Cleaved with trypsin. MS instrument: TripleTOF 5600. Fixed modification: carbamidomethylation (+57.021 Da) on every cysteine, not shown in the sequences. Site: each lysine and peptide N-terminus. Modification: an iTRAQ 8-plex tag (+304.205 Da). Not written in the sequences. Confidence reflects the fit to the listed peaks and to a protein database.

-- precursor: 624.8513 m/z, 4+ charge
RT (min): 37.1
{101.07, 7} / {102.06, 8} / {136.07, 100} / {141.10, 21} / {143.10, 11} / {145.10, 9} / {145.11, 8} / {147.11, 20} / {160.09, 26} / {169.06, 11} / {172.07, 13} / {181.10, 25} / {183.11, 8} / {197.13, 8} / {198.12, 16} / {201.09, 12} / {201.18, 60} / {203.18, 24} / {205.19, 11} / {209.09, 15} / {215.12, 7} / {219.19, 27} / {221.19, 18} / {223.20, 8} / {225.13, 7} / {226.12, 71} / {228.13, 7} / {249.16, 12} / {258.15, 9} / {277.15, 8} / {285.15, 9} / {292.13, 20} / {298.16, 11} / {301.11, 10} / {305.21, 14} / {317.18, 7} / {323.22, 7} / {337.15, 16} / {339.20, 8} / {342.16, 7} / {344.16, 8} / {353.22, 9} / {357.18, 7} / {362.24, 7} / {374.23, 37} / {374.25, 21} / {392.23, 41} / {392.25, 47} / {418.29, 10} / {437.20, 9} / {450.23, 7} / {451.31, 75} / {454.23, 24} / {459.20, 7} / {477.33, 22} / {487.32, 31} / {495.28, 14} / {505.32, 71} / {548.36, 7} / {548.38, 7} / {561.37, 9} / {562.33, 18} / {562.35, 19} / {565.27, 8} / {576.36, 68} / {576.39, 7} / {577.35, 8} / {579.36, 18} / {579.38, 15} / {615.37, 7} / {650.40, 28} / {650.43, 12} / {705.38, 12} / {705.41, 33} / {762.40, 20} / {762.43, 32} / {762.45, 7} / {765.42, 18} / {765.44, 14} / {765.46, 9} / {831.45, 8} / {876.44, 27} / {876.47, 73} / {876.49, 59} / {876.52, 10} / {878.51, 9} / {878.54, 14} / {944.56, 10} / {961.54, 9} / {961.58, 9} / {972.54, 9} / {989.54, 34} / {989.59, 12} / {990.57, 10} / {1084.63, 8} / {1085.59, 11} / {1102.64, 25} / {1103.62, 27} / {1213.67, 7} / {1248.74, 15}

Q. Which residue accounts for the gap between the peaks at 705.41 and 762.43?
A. The gap amounts to 57.02; the matching residue is glycine (G) at residue mass 57.02.

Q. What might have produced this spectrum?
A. SLAEGNLLYQPQLDAQK
Match probability: 0.99

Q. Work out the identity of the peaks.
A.
- Imm-Q, 101.07
- Imm-Y, 136.07
- internal GN, 172.07
- internal QP-CO, 198.12
- internal AE, 201.09
- internal QP, 226.12
- internal LY, 277.15
- internal GNL, 285.15
- internal YQ, 292.13
- internal EGN, 301.11
- intact tag, 305.21
- internal PQL, 339.20
- internal QLD, 357.18
- b(1), 392.25
- y(1), 451.31
- internal PQLD, 454.23
- a(2), 477.33
- b(2)-H2O, 487.32
- y(6)-NH3++, 495.28
- b(2), 505.32
- a(3), 548.38
- y(2)-NH3, 562.35
- b(3), 576.36
- y(2), 579.38
- y(3), 650.40
- b(4), 705.41
- b(5), 762.43
- y(4), 765.44
- b(6), 876.47
- y(5), 878.51
- b(7)-NH3, 972.54
- b(7), 989.54
- b(8)-H2O, 1084.63
- b(8)-NH3, 1085.59
- b(8), 1102.64
- y(7), 1103.62
- y(8)-H2O, 1213.67

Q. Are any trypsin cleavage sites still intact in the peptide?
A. No, none.

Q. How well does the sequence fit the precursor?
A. Since the calculated m/z is 624.8534, the error works out to -3.4 ppm.

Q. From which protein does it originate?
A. Vacuolar protein sorting-associated protein 37B (Vps37b, Q8R0J7), residues 54 to 70.